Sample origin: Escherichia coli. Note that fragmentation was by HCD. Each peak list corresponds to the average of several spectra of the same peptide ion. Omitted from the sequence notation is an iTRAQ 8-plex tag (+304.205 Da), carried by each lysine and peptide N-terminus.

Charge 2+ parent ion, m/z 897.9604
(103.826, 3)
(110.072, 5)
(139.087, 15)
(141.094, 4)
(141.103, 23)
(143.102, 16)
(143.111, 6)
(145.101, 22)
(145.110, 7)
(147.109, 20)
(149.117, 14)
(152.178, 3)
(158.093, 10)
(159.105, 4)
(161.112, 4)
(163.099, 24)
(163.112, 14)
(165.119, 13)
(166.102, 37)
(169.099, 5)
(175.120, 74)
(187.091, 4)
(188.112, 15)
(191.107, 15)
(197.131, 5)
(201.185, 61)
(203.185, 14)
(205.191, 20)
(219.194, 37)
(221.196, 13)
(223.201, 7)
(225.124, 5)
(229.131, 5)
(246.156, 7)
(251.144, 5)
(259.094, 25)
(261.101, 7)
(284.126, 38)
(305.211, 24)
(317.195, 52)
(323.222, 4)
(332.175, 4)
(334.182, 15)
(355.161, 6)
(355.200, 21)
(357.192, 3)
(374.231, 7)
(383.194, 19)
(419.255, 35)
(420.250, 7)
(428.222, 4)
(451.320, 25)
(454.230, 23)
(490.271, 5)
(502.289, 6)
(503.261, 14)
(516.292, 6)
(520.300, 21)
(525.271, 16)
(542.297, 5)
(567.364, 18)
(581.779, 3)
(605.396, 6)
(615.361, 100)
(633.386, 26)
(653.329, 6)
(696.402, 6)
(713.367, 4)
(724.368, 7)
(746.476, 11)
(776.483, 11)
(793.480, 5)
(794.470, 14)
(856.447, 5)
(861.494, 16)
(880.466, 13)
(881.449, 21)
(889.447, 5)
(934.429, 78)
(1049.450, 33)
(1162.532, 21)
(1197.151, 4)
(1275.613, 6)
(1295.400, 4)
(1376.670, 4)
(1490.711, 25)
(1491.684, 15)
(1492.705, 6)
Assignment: NTIIN(deam)GSASEADAAR
Match probability: 99%
Alternatives: none close
PTMs: deamidation on N5
Molecular formula: C66[13C]7H123N22[15N]O29
Calculated monoisotopic mass: 1793.9062 Da
Matched intensity: 40%
Cleavages seen: 9 of 14
Protein: Stringent starvation protein A (sspA, P0ACA3)
Protein positions: 115-129
Protein's organism: Escherichia coli
Order not fixed by the main ion series: G6-E10, A11-D12
Fragment annotation:
  175.120 y1 +R
  246.156 y2 +A
  317.195 y3 +A
  503.261 y5 +AD
  934.429 y10
  1049.450 y11 +N(deam)
  1162.532 y12 +I
  581.779 y12 2+
  1275.613 y13 +I
  1376.670 y14 +T
  419.255 b1 +N
  520.300 b2 +T
  633.386 b3 +I
  746.476 b4 +I
  861.494 b5 +N(deam)
  158.093 y1-NH3
  229.131 y2-NH3
  502.289 b2-H2O
  615.361 b3-H2O
  605.396 a3
  889.447 precursor-NH3 2+
  305.211 whole tag